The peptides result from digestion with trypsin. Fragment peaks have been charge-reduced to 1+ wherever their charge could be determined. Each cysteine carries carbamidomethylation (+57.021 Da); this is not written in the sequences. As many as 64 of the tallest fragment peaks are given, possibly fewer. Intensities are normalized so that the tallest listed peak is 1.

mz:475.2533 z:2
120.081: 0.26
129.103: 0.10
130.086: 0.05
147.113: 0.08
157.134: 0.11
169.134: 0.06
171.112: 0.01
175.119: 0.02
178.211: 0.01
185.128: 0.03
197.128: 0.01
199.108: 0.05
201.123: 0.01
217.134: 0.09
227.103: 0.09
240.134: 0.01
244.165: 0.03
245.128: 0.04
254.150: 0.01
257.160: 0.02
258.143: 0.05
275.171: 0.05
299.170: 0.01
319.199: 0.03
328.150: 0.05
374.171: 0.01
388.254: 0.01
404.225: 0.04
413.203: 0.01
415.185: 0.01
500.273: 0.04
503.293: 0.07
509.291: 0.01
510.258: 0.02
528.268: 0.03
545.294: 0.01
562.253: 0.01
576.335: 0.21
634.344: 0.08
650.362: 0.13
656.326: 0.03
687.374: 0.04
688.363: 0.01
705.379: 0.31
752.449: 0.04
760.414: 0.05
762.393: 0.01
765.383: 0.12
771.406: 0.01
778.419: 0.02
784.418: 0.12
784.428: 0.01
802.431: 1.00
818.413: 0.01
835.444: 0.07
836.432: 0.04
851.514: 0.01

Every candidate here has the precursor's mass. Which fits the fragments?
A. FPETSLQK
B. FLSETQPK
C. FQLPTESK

Best fit: A
The b and y ion matches total 9 for A, 3 for B and 2 for C.

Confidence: 99%
Peak annotations: immonium F (120.08), y1-H2O (129.10), y1-NH3 (130.09), y1 (147.11), PE-CO internal (199.11), SL internal (201.12), a2 (217.13), PE internal (227.10), b2 (245.13), y2-H2O (257.16), y2-NH3 (258.14), y2 (275.17), PET internal (328.15), b3 (374.17), y3 (388.25), PETS internal (415.19), PETSL internal (528.27), b5 (562.25), y5 (576.34), PETSLQ internal (656.33), y6-H2O (687.37), y6-NH3 (688.36), y6 (705.38), y7-H2O (784.42), y7 (802.43)